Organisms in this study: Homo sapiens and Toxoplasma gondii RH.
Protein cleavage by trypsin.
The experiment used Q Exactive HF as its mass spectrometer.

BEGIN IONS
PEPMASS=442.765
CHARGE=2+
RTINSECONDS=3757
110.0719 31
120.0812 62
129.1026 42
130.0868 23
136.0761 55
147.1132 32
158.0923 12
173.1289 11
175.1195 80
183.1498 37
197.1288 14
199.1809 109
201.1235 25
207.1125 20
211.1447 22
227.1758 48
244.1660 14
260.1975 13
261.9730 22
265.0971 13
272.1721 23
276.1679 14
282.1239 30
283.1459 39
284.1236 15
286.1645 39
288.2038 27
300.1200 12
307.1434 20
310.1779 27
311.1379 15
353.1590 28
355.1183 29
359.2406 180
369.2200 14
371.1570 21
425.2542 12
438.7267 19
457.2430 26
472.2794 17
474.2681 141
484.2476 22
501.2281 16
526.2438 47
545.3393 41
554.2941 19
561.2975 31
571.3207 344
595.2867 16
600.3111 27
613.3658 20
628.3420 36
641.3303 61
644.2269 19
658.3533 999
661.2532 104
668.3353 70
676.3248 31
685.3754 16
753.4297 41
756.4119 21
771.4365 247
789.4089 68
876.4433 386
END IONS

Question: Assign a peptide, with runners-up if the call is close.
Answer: LLSPDAIR, 99%

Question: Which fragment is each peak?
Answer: 158.0923 -> y1-NH3 | 173.1289 -> int. LS-CO | 175.1195 -> y1 | 199.1809 -> a2 | 201.1235 -> int. LS | 227.1758 -> b2 | 284.1236 -> int. PDA | 286.1645 -> y5^2 | 288.2038 -> y2 | 300.1200 -> int. SPD | 359.2406 -> y3 | 371.1570 -> int. SPDA | 457.2430 -> y4-NH3 | 474.2681 -> y4 | 554.2941 -> y5-NH3 | 571.3207 -> y5 | 641.3303 -> y6-NH3 | 658.3533 -> y6 | 753.4297 -> y7-H2O | 771.4365 -> y7

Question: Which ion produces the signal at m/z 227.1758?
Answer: Ion b2 is the peak at m/z 227.1758: the first 2 residues (LL), charge 1+.

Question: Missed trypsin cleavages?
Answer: The peptide contains none.

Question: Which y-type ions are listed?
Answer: y1, y2, y3, y4, y5, y6 and y7.

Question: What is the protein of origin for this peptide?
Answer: Transmembrane protein (BN1205_107970, A0A0F7V823, Toxoplasma gondii), residues 455 to 462 (shared; other genes: 1).